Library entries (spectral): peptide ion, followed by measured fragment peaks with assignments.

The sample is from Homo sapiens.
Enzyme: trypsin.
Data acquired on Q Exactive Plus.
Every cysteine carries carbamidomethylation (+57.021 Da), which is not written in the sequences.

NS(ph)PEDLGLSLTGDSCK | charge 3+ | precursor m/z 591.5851
120.080	226	?
129.102	135	y1-18
129.424	58	?
130.084	47	y1-17
136.062	467	?
141.102	104	?
147.112	82	y1
152.056	557	?
169.097	58	?
173.128	251	?
175.119	66	?
184.071	74	b2-98
199.108	67	?
213.087	484	?
240.133	72	?
251.966	61	?
255.146	93	?
272.169	66	?
275.925	57	?
284.122	254	?
307.142	122	y2
331.201	77	?
343.205	91	?
354.229	98	?
360.152	253	?
362.709	64	?
371.716	237	?
380.703	65	?
394.173	317	y3
403.214	105	?
431.186	80	?
506.273	263	?
525.192	98	b5-98
542.278	106	?
566.220	676	y5
623.169	132	b5
638.280	80	b6-98
650.273	76	?
653.336	999	?
667.271	889	y6
695.299	381	b7-98
742.422	126	?
752.411	482	?
780.354	97	y7
793.270	144	b7
867.392	323	y8
899.477	510	?
1014.500	558	?
Probability: 0.99

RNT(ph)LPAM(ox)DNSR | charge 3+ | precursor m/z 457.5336
129.102	45	?
136.061	696	?
141.101	32	?
152.056	696	?
175.118	118	y1
200.138	28	?
202.082	24	?
212.065	124	?
220.142	120	?
230.076	928	?
271.152	254	b2
272.174	158	?
309.082	113	?
312.049	37	?
316.125	32	?
324.163	23	?
327.092	156	?
330.059	104	?
344.120	273	?
354.187	227	b3-98
365.187	42	?
371.675	53	y7-64(2+)
376.192	143	y3
386.200	31	?
393.719	169	?
395.158	36	y7-17(2+)
399.688	92	?
403.676	56	y7(2+)
408.727	999	?
439.276	96	?
467.271	625	b4-98
491.221	153	y4
543.233	114	?
574.255	186	y5-64
635.360	97	b6-98
638.253	132	y5
645.294	165	y6-64
709.296	98	y6
Probability: 0.99

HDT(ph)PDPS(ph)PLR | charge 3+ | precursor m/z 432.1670
120.081	83	?
129.102	210	?
136.065	260	?
143.081	226	?
153.103	43	?
159.100	203	?
167.081	266	?
175.119	497	y1
195.076	50	?
201.123	69	?
203.097	208	?
208.953	73	?
210.951	55	?
212.102	75	?
216.121	80	?
226.154	92	?
250.119	57	?
253.093	999	b2
255.145	84	?
265.057	90	internal PS(ph)
278.158	55	?
283.139	679	?
288.202	77	y2
300.594	325	?
313.674	57	?
314.048	46	?
318.118	439	?
320.147	267	?
325.156	450	y5(2+)
327.153	52	?
334.635	112	?
336.129	251	b3-98
358.187	127	?
362.026	224	?
368.229	210	y3-17
374.228	85	?
385.255	528	y3
396.223	296	?
410.236	58	?
434.106	254	b3
454.276	223	y4-98
466.204	130	?
482.272	741	?
520.774	67	?
522.317	67	?
551.329	885	y5-98
587.307	70	?
622.304	246	?
646.185	234	b5
Probability: 0.99